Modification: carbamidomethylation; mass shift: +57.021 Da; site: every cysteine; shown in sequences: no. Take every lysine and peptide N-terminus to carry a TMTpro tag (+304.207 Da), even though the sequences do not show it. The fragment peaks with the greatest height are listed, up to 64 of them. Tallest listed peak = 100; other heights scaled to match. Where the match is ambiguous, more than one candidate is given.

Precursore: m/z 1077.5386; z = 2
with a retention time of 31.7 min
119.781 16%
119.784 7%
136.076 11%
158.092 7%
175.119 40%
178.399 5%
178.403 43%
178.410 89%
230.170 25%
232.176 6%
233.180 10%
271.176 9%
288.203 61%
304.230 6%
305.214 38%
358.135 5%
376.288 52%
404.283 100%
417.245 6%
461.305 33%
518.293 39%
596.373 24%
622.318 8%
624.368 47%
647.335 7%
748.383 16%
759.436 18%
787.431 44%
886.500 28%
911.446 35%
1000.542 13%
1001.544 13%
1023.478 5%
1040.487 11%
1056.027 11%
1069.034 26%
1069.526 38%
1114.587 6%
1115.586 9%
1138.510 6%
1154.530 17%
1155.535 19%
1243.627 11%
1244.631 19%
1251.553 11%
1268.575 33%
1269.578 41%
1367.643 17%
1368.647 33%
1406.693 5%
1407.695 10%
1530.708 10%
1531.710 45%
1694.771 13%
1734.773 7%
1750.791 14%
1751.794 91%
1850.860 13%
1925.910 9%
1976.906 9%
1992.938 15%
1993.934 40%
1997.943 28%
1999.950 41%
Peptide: VGYYVNNEYTETELR
Confidence: near certain, 99%
Modified residues: only the fixed ones; Molecular formula: C90[13C]7H145N21[15N]2O32; Calculated monoisotopic mass: 2153.0602 Da; Explained intensity: 55%; Protein match: Histone chaperone ASF1A (ASF1A, Q9Y294); Protein positions: 109-123; Order taken from the database: none
What each peak is: 136.076 immonium Y | 158.092 y1-NH3 | 175.119 y1 | 271.176 y2-NH3 | 288.203 y2 | 305.214 whole tag | 358.135 int NNE | 376.288 a1 | 404.283 b1 | 417.245 y3 | 461.305 b2 | 518.293 y4 | 596.373 a3 | 624.368 b3 | 647.335 y5 | 748.383 y6 | 759.436 a4 | 787.431 b4 | 886.500 b5 | 911.446 y7 | 1000.542 b6 | 1001.544 b6 13C | 1040.487 y8 | 1114.587 b7 | 1154.530 y9 | 1155.535 y9 13C | 1243.627 b8 | 1251.553 y10-NH3 | 1268.575 y10 | 1269.578 y10 13C | 1367.643 y11 | 1406.693 b9 | 1530.708 y12 | 1750.791 y14

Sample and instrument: Species of origin: Homo sapiens. The study tests whether degrading MDM2 (KTX-049, KT-253) activates p53 more potently than inhibiting it (DS-3032) in Merkel cell carcinoma. In this dataset, virus-positive MCC cell lines MKL-1 and WaGa were treated in triplicate with DMSO, KTX-049 or DS-3032 for 1 or 24 h. Their proteomes were profiled by TMT multiplexing, with each run being one fraction of a cell-line plex. Protease used: trypsin. Instrument: Orbitrap Fusion Lumos; fragmentation: HCD.